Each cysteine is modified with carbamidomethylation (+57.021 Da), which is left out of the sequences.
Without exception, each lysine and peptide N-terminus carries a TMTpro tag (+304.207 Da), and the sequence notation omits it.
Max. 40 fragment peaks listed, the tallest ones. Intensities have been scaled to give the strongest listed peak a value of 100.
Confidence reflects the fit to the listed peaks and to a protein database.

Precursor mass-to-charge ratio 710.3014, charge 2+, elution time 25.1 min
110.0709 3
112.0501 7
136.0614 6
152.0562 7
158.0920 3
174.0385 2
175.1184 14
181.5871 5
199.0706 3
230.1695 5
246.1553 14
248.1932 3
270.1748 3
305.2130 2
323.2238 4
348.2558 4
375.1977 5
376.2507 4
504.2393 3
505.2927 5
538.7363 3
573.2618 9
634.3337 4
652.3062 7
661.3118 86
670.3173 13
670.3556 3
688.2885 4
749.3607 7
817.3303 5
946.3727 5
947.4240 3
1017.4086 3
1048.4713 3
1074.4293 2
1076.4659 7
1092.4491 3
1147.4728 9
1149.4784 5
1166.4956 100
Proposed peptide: AEEDS[+79.9663]EEAR, firm, 99%
PTMs: phosphorylation on S5; Calculated monoisotopic mass: 1418.5887 Da; Bond coverage: 8 of 8; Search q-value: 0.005; Protein: Hsp90 co-chaperone Cdc37 (Cdc37, Q61081); Protein positions: 137-145; Species: Mus musculus; Observed mass: 1418.588 Da; Order not shown by the fragments: none
Ion assignments:
- y1-NH3, 158.0920
- y1, 175.1184
- y2, 246.1553
- tag ion, 305.2130
- a1, 348.2558
- y3, 375.1977
- b1, 376.2507
- y4, 504.2393
- b2, 505.2927
- y5-H3PO4, 573.2618
- b3, 634.3337
- precursor-H3PO4^2, 661.3118
- y6-H3PO4, 688.2885
- b4, 749.3607
- y7-H3PO4, 817.3303
- y8-H3PO4, 946.3727
- b6-H3PO4, 947.4240
- b7-H3PO4, 1076.4659

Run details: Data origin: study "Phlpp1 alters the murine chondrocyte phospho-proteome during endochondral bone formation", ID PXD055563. Sampled organism(s): Mus musculus. Experimental condition: material: chondrocytes; extract: phosphopeptide enriched (Fe-NTA); fraction: 11. Enzymatic digestion was performed using trypsin. The experiment used Orbitrap Fusion Lumos as its mass spectrometer.